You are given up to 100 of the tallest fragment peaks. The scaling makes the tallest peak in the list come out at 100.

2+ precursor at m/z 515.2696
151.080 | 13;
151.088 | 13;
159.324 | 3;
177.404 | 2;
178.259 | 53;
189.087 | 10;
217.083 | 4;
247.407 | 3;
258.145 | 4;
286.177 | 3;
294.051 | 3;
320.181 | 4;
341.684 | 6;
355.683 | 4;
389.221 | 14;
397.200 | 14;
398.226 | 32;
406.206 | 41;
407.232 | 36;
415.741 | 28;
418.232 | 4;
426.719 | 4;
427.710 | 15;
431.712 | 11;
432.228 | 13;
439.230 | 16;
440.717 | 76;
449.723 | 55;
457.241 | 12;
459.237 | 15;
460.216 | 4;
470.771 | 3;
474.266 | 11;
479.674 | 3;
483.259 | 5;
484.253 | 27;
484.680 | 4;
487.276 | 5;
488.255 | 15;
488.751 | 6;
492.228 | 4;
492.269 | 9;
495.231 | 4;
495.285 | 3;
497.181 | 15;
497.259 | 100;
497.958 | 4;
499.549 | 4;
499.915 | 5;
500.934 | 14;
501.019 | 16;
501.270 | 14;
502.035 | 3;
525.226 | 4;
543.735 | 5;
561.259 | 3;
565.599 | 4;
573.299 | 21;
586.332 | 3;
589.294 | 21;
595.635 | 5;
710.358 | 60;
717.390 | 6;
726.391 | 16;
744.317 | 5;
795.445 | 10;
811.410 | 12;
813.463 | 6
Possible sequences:
  SESRIHTSL (confidence 99%)
Monoisotopic mass: 1028.5251 Da; Matched intensity: 43%; Bonds covered: 6 of 8; Organism: Homo sapiens; Precursor neutral mass: 1028.525 Da
Ions assigned: 189.087 is a(2), 217.083 is b(2), 320.181 is y(3), 355.683 is b(6)^2, 397.200 is b(7)-H2O^2, 398.226 is y(7)-H2O^2, 406.206 is b(7)^2, 407.232 is y(7)^2, 439.230 is y(4)-H2O, 440.717 is b(8)-H2O^2, 449.723 is b(8)^2, 457.241 is y(4), 460.216 is b(4), 573.299 is b(5), 710.358 is b(6), 795.445 is y(7)-H2O, 811.410 is b(7), 813.463 is y(7)

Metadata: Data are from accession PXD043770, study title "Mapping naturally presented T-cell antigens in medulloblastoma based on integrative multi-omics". Sample: Homo sapiens. The sample: material: brain tumor tissue; clinical group: medulloblastoma; extract: HLA class I immunoprecipitation (W6/32). Which protease was used? None; the peptides were measured undigested. Instrument: Orbitrap Fusion Lumos; fragmentation: CID.